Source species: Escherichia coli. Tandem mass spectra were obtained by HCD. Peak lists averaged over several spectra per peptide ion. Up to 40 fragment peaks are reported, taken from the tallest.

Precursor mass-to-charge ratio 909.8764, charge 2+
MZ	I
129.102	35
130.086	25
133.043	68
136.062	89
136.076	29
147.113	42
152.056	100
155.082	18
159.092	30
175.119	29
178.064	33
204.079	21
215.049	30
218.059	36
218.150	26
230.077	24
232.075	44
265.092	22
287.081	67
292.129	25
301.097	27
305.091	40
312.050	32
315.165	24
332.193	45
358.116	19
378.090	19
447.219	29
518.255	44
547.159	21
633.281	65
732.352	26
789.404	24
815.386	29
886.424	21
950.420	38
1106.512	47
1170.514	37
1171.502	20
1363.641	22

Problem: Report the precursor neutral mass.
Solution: It is 1817.738 Da, since (m/z − 1.00728) × 2 gives that value.

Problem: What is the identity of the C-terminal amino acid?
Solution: Lysine (K).

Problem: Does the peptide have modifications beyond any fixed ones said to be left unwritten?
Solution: Yes, list carbamidomethylation on C2, carbamidomethylation on C3 and oxidation on M10.

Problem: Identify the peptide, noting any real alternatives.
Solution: AC[+57.0215]C[+57.0215]GSLGYAM[+15.9949]VDADNAK
ID confidence: 0.99

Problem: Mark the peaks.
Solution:
- y_1-H2O, 129.102
- y_1-NH3, 130.086
- Imm-C(cam), 133.043
- Imm-Y, 136.076
- y_1, 147.113
- a_2, 204.079
- y_2, 218.150
- b_2, 232.075
- int. C[+57.0215]GS-H2O, 287.081
- int. GYA, 292.129
- int. C[+57.0215]GS, 305.091
- y_3-NH3, 315.165
- y_3, 332.193
- int. C[+57.0215]C[+57.0215]G, 378.090
- y_4, 447.219
- y_5, 518.255
- y_6, 633.281
- y_7, 732.352
- y_8-CH4SO, 815.386
- y_9-CH4SO, 886.424
- y_9, 950.420
- y_11-CH4SO, 1106.512
- y_11, 1170.514
- y_11 M+1, 1171.502
- y_14-CH4SO, 1363.641

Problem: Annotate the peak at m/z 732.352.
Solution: Identity of m/z 732.352: y_7 - the last 7 residues (VDADNAK), charge 1+.

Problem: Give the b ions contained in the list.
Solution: b2.